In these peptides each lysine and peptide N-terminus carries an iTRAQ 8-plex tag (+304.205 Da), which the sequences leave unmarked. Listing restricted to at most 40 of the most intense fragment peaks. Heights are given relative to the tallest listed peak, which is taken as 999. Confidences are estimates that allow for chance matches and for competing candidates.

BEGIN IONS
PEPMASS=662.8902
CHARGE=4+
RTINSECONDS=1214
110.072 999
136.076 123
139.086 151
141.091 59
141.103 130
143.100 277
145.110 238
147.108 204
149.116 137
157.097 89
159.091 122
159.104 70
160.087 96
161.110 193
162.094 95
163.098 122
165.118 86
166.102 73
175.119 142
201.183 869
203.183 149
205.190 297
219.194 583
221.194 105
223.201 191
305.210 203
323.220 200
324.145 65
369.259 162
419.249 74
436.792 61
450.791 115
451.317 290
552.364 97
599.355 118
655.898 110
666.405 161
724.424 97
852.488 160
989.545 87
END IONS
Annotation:
451.317 → y1 +K
552.364 → y2 +T
666.405 → y3 +N
852.488 → y4 +W
989.545 → y5 +H
369.259 → b1++ +K
450.791 → b2++ +Y
599.355 → b5++ +PAE
655.898 → b6++ +L
724.424 → b7++ +H
110.072 → imm(H)
136.076 → imm(Y)
159.091 → imm(W)
305.210 → whole tag
Candidate peptides:
- KYPAELHLVHWNTK 99%
Modifications: only the fixed ones; Chemical formula: C103[13C]21H194N31[15N]3O29; Calculated mass: 2647.5367 Da; Source protein: Carbonic anhydrase (A0A3Q1FGY0); Residues: 113-126; Taxon: Acanthochromis polyacanthus; Precursor neutral mass: 2647.532 Da; Order taken from the database: P3-E5, L8-V9

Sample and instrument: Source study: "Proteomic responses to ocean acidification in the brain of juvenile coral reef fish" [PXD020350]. Sampled organism(s): Acanthochromis polyacanthus. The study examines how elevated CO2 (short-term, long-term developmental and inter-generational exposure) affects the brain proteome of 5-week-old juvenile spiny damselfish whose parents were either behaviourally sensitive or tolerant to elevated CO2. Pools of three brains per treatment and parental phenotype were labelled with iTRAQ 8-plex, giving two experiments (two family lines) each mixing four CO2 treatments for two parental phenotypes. The sample: material: whole brain; time: juvenile, 5 weeks old; extract: protein, tryptic peptides, SCX fractionated; mixed channels: control and elevated CO2 (short-term, long-term, inter-generational) for sensitive and tolerant parental phenotypes. Digestion enzyme: trypsin. The instrument used was Q Exactive HF.